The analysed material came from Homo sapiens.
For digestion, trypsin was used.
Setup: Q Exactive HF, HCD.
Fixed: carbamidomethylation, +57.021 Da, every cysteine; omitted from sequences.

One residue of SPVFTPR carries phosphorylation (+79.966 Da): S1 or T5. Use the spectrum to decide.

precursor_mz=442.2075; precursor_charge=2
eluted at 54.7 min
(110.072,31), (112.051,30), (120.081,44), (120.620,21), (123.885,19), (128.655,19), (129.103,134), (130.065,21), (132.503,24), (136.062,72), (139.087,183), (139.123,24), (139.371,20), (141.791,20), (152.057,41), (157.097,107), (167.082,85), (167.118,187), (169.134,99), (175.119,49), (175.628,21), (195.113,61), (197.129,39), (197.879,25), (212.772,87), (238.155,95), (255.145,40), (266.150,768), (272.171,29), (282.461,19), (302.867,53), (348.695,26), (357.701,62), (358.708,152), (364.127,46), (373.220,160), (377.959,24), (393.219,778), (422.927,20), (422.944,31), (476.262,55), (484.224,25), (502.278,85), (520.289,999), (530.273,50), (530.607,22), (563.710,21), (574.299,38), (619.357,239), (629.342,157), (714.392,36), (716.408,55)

The fragment evidence, y_3 at 373.220, y_4 at 520.289 and y_5 at 619.357, agrees with S1 but not with T5. The modification is on S1: S[+79.9663]PVFTPR.

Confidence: 99%
Assignments: 175.12 = y_1 | 272.17 = y_2 | 373.22 = y_3 | 520.29 = y_4 | 619.36 = y_5 | 716.41 = y_6 | 358.71 = y_6++ | 364.13 = b_3 | 255.15 = y_2-NH3 | 502.28 = y_4-H2O | 167.08 = b_2-H3PO4 | 266.15 = b_3-H3PO4 | 393.22 = p-H3PO4++ | 169.13 = PV-CO internal | 197.13 = PV internal | 120.08 = immonium F